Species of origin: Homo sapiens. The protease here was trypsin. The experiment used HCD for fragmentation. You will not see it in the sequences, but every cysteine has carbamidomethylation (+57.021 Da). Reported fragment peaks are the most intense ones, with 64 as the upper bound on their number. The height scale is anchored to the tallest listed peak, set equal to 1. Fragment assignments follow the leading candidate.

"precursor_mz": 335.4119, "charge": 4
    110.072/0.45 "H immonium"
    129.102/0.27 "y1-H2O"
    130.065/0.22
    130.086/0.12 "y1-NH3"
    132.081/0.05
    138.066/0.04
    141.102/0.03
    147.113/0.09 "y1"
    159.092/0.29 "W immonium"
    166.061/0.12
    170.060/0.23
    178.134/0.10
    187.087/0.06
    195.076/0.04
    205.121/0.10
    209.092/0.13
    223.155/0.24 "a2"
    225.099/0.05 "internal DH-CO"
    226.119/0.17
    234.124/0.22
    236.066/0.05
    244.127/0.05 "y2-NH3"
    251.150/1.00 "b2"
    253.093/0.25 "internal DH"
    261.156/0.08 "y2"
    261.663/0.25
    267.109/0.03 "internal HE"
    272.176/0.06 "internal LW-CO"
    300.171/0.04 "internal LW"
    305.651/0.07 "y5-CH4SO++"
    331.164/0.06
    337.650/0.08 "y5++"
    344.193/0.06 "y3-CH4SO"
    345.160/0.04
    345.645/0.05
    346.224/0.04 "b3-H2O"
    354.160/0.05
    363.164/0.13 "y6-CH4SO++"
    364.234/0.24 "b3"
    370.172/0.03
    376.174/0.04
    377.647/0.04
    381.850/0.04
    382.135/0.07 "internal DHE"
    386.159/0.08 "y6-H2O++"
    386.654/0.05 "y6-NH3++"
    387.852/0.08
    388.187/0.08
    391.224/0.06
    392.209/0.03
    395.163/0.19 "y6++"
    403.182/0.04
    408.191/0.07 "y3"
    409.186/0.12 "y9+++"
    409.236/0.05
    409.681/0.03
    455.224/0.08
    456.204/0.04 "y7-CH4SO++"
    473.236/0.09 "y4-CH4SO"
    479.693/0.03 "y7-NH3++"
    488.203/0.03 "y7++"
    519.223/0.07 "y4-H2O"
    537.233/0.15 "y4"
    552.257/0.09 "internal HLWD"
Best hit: LHLWDHEM[Oxidation]NK
Est. probability: 99%
Modified residues: oxidation on M8
Source protein: Exostosin-2 (EXT2, Q93063)
Position in protein: 570-579
Organism: Homo sapiens
Precursor neutral mass: 1337.618 Da